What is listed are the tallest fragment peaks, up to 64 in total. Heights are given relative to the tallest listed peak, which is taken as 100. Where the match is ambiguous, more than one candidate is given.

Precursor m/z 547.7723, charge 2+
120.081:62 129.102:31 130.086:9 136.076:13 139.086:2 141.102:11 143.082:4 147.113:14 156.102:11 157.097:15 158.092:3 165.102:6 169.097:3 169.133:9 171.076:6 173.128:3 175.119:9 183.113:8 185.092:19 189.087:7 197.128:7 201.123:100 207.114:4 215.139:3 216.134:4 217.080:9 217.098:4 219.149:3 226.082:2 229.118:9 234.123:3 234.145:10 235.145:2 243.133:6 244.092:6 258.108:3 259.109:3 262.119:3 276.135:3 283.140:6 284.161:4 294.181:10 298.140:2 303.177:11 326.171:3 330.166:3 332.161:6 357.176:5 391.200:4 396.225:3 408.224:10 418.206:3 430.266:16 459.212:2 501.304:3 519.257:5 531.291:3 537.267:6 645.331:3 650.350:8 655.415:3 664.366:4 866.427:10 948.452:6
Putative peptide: DISEIENFK
Confidence: almost certain
Modifications: none | Elemental formula: C48H75N11O18 | Theoretical neutral mass: 1093.5292 Da | Matched intensity: 58% | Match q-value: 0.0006 | Taxon: Treponema denticola | Observed mass: 1093.530 Da | Stretches of unproven order: D1-I2, S3-E4
Labelled peaks: 147.11: y1+, 294.18: y2+, 408.22: y3+, 537.27: y4+, 650.35: y5+, 866.43: y7+, 229.12: b2+, 129.10: y1-H2O+, 130.09: y1-NH3+, 391.20: y3-NH3+, 519.26: y4-H2O+, 298.14: b3-H2O+, 201.12: a2+, 189.09: SE-CO internal, 215.14: EI-CO internal, 217.08: SE internal, 226.08: EN-H2O internal, 234.12: NF-CO internal, 243.13: EI internal, 244.09: EN internal, 262.12: NF internal, 330.17: ISE internal, 357.18: IEN internal, 459.21: SEIE internal, 120.08: imm(F)

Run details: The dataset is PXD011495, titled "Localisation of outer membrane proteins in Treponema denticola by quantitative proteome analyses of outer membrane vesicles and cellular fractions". The sample derives from Treponema denticola ATCC 35405. Conditions of this sample: strain: ATCC 35405. The peptides come from proteins digested with trypsin. The instrument was Q Exactive.